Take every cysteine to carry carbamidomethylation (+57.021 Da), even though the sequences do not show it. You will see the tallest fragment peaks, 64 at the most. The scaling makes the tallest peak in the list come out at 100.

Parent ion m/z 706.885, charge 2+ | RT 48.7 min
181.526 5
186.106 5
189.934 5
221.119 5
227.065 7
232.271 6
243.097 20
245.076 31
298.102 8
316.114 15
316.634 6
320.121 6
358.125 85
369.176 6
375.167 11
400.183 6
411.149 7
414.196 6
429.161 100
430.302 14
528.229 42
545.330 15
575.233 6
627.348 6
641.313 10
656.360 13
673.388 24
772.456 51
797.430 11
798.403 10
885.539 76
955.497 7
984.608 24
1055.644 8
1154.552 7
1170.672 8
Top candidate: [Acetyl]-AEDAVLVQDGLLK (confidence 0.99)
Monoisotopic mass: 1411.7559 Da
Cleavages seen: 8 of 12
Order taken from the database: A1-E2, G10-K13
Identified fragments: 430.302 -> y4+ | 545.330 -> y5+ | 673.388 -> y6+ | 772.456 -> y7+ | 885.539 -> y8+ | 984.608 -> y9+ | 1055.644 -> y10+ | 1170.672 -> y11+ | 243.097 -> b2+ | 358.125 -> b3+ | 429.161 -> b4+ | 528.229 -> b5+ | 641.313 -> b6+ | 656.360 -> y6-NH3+ | 411.149 -> b4-H2O+ | 227.065 -> int. ED-H2O | 245.076 -> int. ED | 298.102 -> int. EDA-H2O | 316.114 -> int. EDA | 400.183 -> int. VQDG | 414.196 -> int. QDGL

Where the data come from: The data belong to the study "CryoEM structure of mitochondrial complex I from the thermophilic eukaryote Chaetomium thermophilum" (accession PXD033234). Sample origin: Thermochaetoides thermophila. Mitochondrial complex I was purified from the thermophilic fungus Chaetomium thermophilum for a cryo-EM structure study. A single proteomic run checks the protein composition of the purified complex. Conditions of this sample: material: purified mitochondrial complex I. Peptides were generated by digestion with trypsin. MS/MS on Orbitrap Fusion Lumos, fragmentation by HCD.